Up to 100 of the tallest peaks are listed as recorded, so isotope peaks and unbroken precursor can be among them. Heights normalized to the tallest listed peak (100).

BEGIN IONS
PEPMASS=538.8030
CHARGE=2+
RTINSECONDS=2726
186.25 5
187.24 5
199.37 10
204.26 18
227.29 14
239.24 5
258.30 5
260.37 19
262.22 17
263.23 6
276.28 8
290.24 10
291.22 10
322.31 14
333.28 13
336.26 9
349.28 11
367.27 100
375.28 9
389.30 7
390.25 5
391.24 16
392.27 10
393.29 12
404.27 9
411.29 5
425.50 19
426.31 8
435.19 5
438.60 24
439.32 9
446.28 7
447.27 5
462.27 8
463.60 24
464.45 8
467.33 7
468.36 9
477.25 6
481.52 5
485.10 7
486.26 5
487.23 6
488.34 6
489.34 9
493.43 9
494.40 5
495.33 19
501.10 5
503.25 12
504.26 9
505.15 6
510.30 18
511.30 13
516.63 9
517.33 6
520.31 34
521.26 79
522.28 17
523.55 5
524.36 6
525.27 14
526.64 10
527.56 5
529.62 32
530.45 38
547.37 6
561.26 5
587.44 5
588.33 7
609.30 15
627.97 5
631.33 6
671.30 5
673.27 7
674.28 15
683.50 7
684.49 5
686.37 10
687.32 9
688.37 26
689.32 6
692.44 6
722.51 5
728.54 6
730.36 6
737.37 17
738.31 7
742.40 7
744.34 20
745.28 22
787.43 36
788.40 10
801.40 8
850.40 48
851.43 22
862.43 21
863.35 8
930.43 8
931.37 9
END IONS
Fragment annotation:
ion	m/z
y2	276.28
y3	391.24
y4	462.27
y5	609.30
y6	737.37
y7	850.40
b2	227.29
b4	468.36
b6	686.37
b7	801.40
b8	930.43
b3-H2O	322.31
precursor-H2O 2+	529.62
y6 isotope	738.31
y7 isotope	851.43
Peptide call: LLLQFADEK
Confidence in the match: confident
Chemical formula: C50H81N11O15
Theoretical neutral mass: 1075.5914 Da
Error: +0.1 ppm
Share of listed intensity explained: 18%
Backbone bonds with an ion: 7 of 8
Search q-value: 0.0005
Protein match: Inhibitor of growth protein N-terminal histone-binding domain-containing protein (CHLRE_07g357650v5, A0A2K3DLR4)
Position in protein: 81-89

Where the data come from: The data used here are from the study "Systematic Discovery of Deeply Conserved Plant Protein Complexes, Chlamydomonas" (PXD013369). Species sampled: Chlamydomonas reinhardtii. Sample conditions: run type: fraction series; material: whole cells; fraction: 50. Proteolytic enzyme: trypsin. Dissociation method: CID. The fragment scans are low resolution (about ±0.5 m/z).